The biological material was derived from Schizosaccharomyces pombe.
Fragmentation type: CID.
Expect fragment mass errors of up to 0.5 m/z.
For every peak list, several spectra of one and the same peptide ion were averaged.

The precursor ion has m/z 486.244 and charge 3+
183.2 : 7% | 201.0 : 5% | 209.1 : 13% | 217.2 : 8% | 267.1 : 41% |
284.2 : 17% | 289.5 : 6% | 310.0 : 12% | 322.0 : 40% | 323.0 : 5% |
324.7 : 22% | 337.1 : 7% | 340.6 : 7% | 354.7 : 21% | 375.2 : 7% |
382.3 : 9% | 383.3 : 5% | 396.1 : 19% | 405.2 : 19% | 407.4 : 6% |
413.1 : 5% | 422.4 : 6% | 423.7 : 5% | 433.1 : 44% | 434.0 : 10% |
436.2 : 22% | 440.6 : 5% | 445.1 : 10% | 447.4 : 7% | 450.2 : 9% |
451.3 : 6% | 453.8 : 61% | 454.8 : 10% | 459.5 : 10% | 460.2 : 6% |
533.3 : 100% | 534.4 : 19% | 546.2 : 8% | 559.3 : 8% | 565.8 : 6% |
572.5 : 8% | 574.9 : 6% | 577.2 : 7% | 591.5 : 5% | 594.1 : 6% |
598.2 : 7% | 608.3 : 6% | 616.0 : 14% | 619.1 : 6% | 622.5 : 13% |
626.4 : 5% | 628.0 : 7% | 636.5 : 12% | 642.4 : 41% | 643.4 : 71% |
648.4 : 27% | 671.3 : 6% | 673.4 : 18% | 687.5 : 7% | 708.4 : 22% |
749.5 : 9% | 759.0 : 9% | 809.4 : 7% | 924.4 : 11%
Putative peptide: AHLLSDATDPFNR (very high)
Formula: C63H97N19O21; Calculated mass: 1455.7106 Da; Backbone bonds with an ion: 5 of 12; Protein's organism: Schizosaccharomyces pombe; Order taken from the database: A1-H2, L3-A7, F11-R13
Annotation:
| m/z | ion |
|---|---|
| 209.1 | b2 |
| 267.1 | y4^2+ |
| 324.7 | y5^2+ |
| 354.7 | b7^2+ |
| 375.2 | y6^2+ |
| 405.2 | b8^2+ |
| 436.2 | y3 |
| 453.8 | b9-18^2+ |
| 533.3 | y4 |
| 534.4 | y4 iso1 |
| 616.0 | y11-18^2+ |
| 648.4 | y5 |
| 708.4 | b7 |
| 749.5 | y6 |
| 809.4 | b8 |
| 924.4 | b9 |